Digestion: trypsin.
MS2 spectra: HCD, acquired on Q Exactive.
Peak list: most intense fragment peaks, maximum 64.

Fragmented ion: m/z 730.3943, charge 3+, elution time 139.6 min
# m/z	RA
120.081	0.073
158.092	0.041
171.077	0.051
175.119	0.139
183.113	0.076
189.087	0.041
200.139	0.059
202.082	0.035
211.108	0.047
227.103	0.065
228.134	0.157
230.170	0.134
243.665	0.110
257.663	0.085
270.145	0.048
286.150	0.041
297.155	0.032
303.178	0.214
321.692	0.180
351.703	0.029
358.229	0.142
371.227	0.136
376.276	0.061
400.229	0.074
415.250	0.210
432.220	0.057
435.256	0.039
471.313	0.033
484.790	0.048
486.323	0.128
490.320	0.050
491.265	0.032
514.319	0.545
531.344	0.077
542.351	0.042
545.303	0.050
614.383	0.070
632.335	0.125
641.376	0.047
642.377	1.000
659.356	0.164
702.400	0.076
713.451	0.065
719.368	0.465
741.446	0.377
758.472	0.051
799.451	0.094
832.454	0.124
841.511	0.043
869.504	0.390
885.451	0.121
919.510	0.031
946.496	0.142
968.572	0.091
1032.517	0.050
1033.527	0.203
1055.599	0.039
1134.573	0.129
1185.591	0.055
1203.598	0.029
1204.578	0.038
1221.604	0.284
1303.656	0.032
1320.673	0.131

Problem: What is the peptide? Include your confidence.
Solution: (tmt)-QGVQVQVSTSNISSLEGAR
Certainty: 0.99
Other possibilities: none close

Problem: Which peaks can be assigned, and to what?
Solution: y1 at 175.119, y3 at 303.178, y4 at 432.220, y5 at 545.303, y6 at 632.335, y7 at 719.368, y8 at 832.454, y9 at 946.496, y10 at 1033.527, y11 at 1134.573, y12 at 1221.604, y13 at 1320.673, b1 at 358.229, b2 at 415.250, b3 at 514.319, b4 at 642.377, b5 at 741.446, b6 at 869.504, b7 at 968.572, b8 at 1055.599, y1-NH3 at 158.092, y3-NH3 at 286.150, y12-H2O at 1203.598, y12-NH3 at 1204.578, y13-NH3 at 1303.656, a3 at 486.323, a4 at 614.383, a5 at 713.451, a6 at 841.511, internal ST-H2O at 171.077, internal ST at 189.087, internal VQ-CO at 200.139, internal SN at 202.082, internal VQ at 228.134, whole tag at 230.170